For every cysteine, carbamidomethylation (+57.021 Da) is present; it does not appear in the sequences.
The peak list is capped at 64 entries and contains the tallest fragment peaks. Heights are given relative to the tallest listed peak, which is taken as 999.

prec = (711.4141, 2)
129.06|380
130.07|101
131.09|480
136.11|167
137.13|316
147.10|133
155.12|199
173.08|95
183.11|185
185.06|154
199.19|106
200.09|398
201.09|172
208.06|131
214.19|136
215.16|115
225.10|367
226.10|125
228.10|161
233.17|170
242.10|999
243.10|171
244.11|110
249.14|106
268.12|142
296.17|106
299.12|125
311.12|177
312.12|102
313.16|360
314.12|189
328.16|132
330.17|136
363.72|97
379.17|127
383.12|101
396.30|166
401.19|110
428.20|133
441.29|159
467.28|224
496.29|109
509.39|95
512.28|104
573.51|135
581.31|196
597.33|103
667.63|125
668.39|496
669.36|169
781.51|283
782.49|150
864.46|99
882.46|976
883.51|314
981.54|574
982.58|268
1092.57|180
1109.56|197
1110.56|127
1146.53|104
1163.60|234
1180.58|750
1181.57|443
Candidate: LQAQVTLSNAQLK[+8.0142]
Estimated probability: 99%
Close rivals: -
Chemical formula: C55[13C]6H108N16[15N]2O20; Intensity explained: 62%; Bonds covered: 11 of 12; Protein match: TNFAIP3-interacting protein 1 (TNIP1, Q15025); Taxon: Homo sapiens; Measured neutral mass: 1420.814 Da
Annotated peaks:
m/z 155.12: y1
m/z 268.12: y2
m/z 396.30: y3
m/z 467.28: y4
m/z 581.31: y5
m/z 668.39: y6
m/z 781.51: y7
m/z 882.46: y8
m/z 981.54: y9
m/z 1109.56: y10
m/z 1180.58: y11
m/z 242.10: b2
m/z 313.16: b3
m/z 441.29: b4
m/z 137.13: y1-H2O
m/z 379.17: y3-NH3
m/z 864.46: y8-H2O
m/z 1092.57: y10-NH3
m/z 1163.60: y11-NH3
m/z 225.10: b2-NH3
m/z 296.17: b3-NH3
m/z 214.19: a2
m/z 512.28: a5
m/z 669.36: y6 M+1
m/z 782.49: y7 M+1
m/z 883.51: y8 M+1
m/z 982.58: y9 M+1
m/z 1110.56: y10 M+1
m/z 1181.57: y11 M+1

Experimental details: The specimen is from Homo sapiens. Acquisition instrument: Orbitrap Fusion. Low-resolution MS/MS; allow 0.5 m/z on fragment masses.